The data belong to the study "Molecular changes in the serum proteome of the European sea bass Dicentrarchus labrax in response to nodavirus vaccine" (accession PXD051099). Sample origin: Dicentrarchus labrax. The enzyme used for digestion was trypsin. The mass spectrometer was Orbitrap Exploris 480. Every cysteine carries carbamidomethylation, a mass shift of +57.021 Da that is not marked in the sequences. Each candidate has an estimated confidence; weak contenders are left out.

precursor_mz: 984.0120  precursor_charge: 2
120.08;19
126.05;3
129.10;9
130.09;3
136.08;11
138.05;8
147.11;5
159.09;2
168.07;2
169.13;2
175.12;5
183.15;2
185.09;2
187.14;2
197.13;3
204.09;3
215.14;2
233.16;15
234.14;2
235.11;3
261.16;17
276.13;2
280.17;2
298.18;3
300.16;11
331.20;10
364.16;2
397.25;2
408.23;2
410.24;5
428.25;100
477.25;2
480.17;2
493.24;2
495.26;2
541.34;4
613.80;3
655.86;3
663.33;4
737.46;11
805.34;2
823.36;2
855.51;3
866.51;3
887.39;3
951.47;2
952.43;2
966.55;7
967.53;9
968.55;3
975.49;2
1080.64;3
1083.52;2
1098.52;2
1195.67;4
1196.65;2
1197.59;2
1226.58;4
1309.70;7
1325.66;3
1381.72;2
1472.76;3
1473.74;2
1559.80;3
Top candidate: LFFSYNDLTEPVIPPSK (confidence 99%)
Mods: none
Error: +0.3 ppm
Share of listed intensity explained: 71%
Protein match: Lumican (A0A8C4ISM2)
Location: 123-139
Organism: Dicentrarchus labrax
Order not shown by the fragments: L1-F2, L8-E10, P11-V12
Annotated peaks: 147.11 (y1) | 234.14 (y2) | 331.20 (y3) | 428.25 (y4) | 541.34 (y5) | 737.46 (y7) | 1080.64 (y10) | 1195.67 (y11) | 1309.70 (y12) | 1472.76 (y13) | 1559.80 (y14) | 261.16 (b2) | 408.23 (b3) | 495.26 (b4) | 887.39 (b7) | 129.10 (y1-H2O) | 130.09 (y1-NH3) | 410.24 (y4-H2O) | 477.25 (b4-H2O) | 1083.52 (b9-H2O) | 233.16 (a2) | 975.49 (parent-NH3^2) | 169.13 (internal PV-CO) | 185.09 (internal PS) | 187.14 (internal LT-CO) | 197.13 (internal PV) | 215.14 (internal LT) | 235.11 (internal FS) | 480.17 (internal SYND) | 120.08 (Imm-F) | 136.08 (Imm-Y)